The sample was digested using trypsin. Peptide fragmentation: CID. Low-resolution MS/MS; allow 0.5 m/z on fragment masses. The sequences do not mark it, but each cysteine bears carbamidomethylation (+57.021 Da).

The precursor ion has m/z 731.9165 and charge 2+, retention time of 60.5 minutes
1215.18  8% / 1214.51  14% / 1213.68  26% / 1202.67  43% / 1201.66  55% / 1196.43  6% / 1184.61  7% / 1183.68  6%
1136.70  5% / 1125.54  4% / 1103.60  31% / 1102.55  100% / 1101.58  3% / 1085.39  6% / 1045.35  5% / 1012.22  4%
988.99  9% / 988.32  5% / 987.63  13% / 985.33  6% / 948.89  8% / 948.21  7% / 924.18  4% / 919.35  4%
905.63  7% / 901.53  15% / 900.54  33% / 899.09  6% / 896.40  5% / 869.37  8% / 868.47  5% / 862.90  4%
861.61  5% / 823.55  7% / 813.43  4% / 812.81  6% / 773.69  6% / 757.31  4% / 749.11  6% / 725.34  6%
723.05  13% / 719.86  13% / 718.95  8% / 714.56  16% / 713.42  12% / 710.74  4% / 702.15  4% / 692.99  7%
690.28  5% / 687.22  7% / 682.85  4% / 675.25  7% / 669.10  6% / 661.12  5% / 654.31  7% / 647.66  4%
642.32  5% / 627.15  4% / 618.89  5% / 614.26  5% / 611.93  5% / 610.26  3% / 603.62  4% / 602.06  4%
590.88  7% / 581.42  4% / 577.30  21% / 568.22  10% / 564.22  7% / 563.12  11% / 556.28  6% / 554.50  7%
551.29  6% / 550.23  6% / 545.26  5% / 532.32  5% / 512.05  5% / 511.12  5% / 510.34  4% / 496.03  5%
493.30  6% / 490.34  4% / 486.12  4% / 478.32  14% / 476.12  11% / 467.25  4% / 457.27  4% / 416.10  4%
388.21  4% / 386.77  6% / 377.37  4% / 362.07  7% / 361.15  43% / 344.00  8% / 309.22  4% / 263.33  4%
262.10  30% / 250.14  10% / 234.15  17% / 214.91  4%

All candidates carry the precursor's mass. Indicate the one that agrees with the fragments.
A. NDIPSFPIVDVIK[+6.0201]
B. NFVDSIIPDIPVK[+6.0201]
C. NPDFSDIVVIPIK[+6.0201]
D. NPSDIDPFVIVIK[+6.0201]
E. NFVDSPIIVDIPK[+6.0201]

E, i.e. NFVDSPIIVDIPK[+6.0201].

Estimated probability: 99%
Peaks accounted for: {"1102.55": "y10", "1201.66": "y11", "1202.67": "y11 13C", "361.15": "b3", "900.54": "y8", "1103.60": "y10 13C", "262.10": "b2", "1213.68": "b11", "577.30": "y5", "234.15": "a2", "901.53": "y8 13C", "1214.51": "b11 13C", "478.32": "y4", "723.05": "prec-H2O++", "987.63": "y9", "476.12": "b4", "563.12": "b5", "250.14": "y2", "344.00": "b3-NH3", "869.37": "b8-NH3", "362.07": "b3 13C", "1184.61": "y11-NH3", "1183.68": "y11-H2O", "642.32": "b6-H2O", "868.47": "b8-H2O", "545.26": "b5-H2O"}